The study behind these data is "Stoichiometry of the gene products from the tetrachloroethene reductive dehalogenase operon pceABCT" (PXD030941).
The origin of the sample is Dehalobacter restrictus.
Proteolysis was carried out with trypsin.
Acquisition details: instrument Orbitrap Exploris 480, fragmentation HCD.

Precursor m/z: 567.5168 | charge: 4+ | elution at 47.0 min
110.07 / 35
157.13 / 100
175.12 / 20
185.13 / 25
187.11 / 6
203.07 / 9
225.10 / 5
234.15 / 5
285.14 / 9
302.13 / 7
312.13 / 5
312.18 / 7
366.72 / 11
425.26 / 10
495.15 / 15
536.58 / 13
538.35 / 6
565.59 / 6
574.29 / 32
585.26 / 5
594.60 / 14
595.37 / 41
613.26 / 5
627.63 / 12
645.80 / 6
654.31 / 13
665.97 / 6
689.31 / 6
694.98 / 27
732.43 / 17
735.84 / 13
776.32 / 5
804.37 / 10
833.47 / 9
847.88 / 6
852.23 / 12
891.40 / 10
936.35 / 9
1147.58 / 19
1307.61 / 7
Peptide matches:
* ALSDVSSHYC(+57.02)PGC(+57.02)THGIIHR	99%
Formula: C95H147N31O30S2
Calculated mass: 2266.0372 Da
Error: +0.4 ppm
Share of listed intensity explained: 88%
Observed mass: 2266.038 Da
Ion assignments:
157.13 a2
595.37 y5
110.07 imm H
574.29 y10²⁺
694.98 y18³⁺
185.13 b2
175.12 y1
1147.58 y10
732.43 y6
594.60 y15³⁺
654.31 y11²⁺
536.58 y13³⁺
735.84 y12²⁺
627.63 y16³⁺
366.72 y6²⁺
804.37 y13²⁺
891.40 y15²⁺
425.26 y3
203.07 SD internal
833.47 y7
312.18 y2
1307.61 y11
302.13 SDV internal
665.97 y17³⁺
847.88 y14²⁺
645.80 y11-NH3²⁺
565.59 y14³⁺
538.35 y4
187.11 VS internal
312.13 SSH internal
225.10 SH internal